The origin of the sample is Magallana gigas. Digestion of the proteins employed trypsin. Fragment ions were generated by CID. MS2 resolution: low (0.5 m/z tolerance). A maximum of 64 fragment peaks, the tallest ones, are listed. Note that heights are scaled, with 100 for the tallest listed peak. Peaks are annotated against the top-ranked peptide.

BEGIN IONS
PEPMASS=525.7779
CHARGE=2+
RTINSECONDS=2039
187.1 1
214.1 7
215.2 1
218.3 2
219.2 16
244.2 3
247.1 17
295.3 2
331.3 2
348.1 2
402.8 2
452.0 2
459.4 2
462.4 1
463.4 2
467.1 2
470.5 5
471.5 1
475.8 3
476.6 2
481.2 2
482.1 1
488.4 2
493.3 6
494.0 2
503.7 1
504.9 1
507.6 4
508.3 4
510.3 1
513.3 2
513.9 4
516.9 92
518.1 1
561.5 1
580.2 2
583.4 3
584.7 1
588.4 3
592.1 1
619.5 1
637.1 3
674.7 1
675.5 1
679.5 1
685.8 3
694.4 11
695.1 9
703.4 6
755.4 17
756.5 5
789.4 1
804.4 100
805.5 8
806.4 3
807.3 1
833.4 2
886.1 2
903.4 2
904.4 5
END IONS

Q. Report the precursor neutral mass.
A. Neutral mass = 2 × (m/z − 1.00728) = 1049.541 Da.

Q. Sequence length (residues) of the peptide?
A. Its length is 9 residues.

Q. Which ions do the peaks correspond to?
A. 588.4 y5; 804.4 y7 +TD; 402.8 y7(2+); 247.1 b2 +FV; 348.1 b3 +T; 833.4 b7; 904.4 b8 +A; 219.2 a2; 516.9 prec-H2O(2+)

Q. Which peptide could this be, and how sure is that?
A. FVTDEQLAK
Confidence in the match: 99%
Competing matches: none found

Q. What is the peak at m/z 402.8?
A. m/z 402.8 represents y7(2+), namely the last 7 residues (TDEQLAK), charge 2+.

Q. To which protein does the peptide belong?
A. Zonadhesin (CGI_10017538, K1QWY3), residues 814 to 822; number of other genes with the same peptide: 1.